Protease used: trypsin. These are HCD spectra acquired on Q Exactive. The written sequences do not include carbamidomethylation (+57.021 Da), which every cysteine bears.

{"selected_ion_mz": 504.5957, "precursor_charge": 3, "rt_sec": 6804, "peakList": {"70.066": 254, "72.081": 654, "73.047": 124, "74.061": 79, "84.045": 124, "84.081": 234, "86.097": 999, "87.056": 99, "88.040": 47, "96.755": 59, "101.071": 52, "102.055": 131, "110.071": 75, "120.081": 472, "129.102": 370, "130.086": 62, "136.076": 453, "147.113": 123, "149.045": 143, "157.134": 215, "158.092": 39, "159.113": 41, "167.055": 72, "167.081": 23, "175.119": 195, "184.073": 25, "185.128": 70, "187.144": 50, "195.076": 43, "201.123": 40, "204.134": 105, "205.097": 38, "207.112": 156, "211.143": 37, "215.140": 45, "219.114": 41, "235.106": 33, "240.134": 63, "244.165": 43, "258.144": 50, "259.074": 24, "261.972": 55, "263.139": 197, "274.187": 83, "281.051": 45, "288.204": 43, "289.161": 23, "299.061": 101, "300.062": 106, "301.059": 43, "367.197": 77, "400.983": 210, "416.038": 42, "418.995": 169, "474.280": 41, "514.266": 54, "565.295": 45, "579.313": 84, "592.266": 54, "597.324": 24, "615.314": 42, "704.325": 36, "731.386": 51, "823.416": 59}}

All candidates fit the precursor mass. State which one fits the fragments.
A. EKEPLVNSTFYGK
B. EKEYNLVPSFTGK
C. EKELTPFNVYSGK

EKEPLVNSTFYGK, candidate A. Compare the matched b and y ions: 8 for A, 4 for B and 4 for C.

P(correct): 99%
Ion assignments:
147.113  y1
74.061  y1++
204.134  y2
367.197  y3
514.266  y4
615.314  y5
258.144  b2
597.324  b5
129.102  y1-H2O
130.086  y1-NH3
240.134  b2-H2O
579.313  b5-H2O
102.055  a1
211.143  int(PL)
70.066  immonium P
72.081  immonium V
84.045  immonium E-H2O
84.081  immonium K-NH3
86.097  immonium L/I
87.056  immonium N
120.081  immonium F
136.076  immonium Y